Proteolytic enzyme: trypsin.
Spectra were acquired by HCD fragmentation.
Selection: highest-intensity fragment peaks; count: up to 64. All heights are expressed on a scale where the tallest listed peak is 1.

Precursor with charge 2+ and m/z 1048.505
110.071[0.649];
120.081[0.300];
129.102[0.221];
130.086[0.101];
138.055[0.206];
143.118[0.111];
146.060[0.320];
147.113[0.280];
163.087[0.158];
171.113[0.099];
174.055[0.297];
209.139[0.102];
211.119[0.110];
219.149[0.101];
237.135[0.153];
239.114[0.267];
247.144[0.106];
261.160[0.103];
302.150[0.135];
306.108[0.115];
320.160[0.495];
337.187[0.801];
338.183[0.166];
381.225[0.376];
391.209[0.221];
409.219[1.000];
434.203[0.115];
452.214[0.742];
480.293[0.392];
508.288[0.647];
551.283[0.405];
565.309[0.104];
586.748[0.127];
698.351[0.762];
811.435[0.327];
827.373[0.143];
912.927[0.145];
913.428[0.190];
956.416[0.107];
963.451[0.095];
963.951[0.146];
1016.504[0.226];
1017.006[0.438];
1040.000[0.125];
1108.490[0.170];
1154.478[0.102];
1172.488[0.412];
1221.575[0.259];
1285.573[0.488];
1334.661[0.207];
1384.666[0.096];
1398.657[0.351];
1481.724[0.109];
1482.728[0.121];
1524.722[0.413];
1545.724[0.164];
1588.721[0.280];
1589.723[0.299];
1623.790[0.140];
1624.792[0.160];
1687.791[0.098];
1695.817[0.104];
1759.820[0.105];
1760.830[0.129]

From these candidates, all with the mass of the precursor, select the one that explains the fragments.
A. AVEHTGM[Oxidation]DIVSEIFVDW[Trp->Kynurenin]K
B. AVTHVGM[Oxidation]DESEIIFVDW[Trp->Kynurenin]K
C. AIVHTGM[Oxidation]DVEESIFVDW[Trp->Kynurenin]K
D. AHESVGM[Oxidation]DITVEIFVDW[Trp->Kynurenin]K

Best fit: B
Matching the b and y ions to the spectrum gives 12 for A, 23 for B, 10 for C and 11 for D.

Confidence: 0.90
Identified fragments:
  147.11 y1
  337.19 y2
  452.21 y3
  551.28 y4
  698.35 y5
  811.44 y6
  1384.67 y11
  1588.72 y13
  1687.79 y14
  912.93 y15++
  963.45 y16++
  171.11 b2
  409.22 b4
  508.29 b5
  565.31 b6
  827.37 b8
  956.42 b9
  1172.49 b11
  586.75 b11++
  1285.57 b12
  1398.66 b13
  1545.72 b14
  1759.82 b16
  129.10 y1-H2O
  130.09 y1-NH3
  320.16 y2-NH3
  434.20 y3-H2O
  1524.72 y13-CH4SO
  1623.79 y14-CH4SO
  391.21 b4-H2O
  1108.49 b11-CH4SO
  1154.48 b11-H2O
  1221.58 b12-CH4SO
  1334.66 b13-CH4SO
  1481.72 b14-CH4SO
  1695.82 b16-CH4SO
  143.12 a2
  381.23 a4
  480.29 a5
  1016.50 precursor-CH4SO++
  1040.00 precursor-NH3++
  209.14 internal HV-CO
  211.12 internal TH-CO
  219.15 internal FV-CO
  237.14 internal HV
  239.11 internal TH
  247.14 internal FV
  261.16 internal IF
  306.11 internal DW[Trp->Kynurenin]
  338.18 internal VTH
  110.07 imm. H
  120.08 imm. F
  913.43 y15++ iso1
  963.95 y16++ iso1
  1017.01 precursor-CH4SO++ iso1
  1482.73 b14-CH4SO iso1
  1589.72 y13 iso1
  1624.79 y14-CH4SO iso1
  1760.83 b16 iso1